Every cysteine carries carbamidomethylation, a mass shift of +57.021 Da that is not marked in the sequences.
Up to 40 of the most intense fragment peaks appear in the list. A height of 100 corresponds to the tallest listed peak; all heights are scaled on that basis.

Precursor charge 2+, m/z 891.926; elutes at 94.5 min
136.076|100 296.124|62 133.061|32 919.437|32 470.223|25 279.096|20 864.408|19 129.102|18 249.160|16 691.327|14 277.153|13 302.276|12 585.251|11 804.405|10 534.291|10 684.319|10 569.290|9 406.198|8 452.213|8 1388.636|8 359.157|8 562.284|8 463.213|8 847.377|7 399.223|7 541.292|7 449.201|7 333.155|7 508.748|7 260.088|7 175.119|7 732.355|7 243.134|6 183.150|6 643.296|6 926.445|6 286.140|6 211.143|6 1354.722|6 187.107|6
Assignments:
y1	133.061
y2	296.124
y8	864.408
b2	277.153
b3	406.198
b4	463.213
b5	562.284
b6	691.327
b7	804.405
b8	919.437
b13	1388.636
y2-NH3	279.096
y8-NH3	847.377
a2	249.160
a5	534.291
int PL-CO	183.150
int PL	211.143
int LE	243.134
int GSD	260.088
int EGV	286.140
int GSDV	359.157
int LEGV	399.223
int PLGSD	470.223
int PLGSDV	569.290
immonium Y	136.076
Peptide: YLEGVELDPLGSDVYN [99%]
Modifications: none; Elemental formula: C80H119N17O29; Share of listed intensity explained: 78%; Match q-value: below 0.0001; Protein's organism: Ectocarpus siliculosus

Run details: Sample source (organism): Ectocarpus siliculosus. Sample details: strain: Ec32; material: histones from isolated nuclei; extract: acid-extracted histones, SDS-PAGE gel band, protease digest. Peptides were generated by digestion with trypsin. Recorded with HCD fragmentation (instrument: Q Exactive HF-X).